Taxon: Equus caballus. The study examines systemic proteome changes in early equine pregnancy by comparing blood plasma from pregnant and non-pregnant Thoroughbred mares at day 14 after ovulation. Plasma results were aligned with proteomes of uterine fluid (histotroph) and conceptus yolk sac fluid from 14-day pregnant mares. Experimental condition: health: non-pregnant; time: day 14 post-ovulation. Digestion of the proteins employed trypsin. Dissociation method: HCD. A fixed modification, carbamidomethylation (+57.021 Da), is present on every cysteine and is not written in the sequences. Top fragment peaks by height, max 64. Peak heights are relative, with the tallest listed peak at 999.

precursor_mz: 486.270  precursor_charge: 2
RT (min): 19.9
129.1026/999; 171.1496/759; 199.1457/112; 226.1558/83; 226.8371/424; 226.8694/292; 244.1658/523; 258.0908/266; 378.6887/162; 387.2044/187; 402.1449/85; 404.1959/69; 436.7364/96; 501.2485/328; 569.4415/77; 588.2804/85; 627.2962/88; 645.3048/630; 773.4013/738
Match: VVKGSPCPK
Match confidence: 0.99
Could also be: none found
Elemental formula: C42H74N12O12S; Intensity explained: 87%; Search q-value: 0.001; Protein's organism: Equus caballus; Measured neutral mass: 970.525 Da; Peptide ends: one end was not made by the enzyme; Order not shown by the fragments: P8-K9
Ions assigned:
* 129.1026 = y1-H2O
* 171.1496 = a2
* 773.4013 = y7
* 645.3048 = y6
* 244.1658 = y2
* 501.2485 = y4
* 258.0908 = internal PC
* 387.2044 = y7^2+
* 378.6887 = y7-NH3^2+
* 199.1457 = b2
* 436.7364 = y8^2+
* 627.2962 = y6-H2O
* 588.2804 = y5
* 402.1449 = internal GSPC
* 226.1558 = y2-H2O
* 404.1959 = y3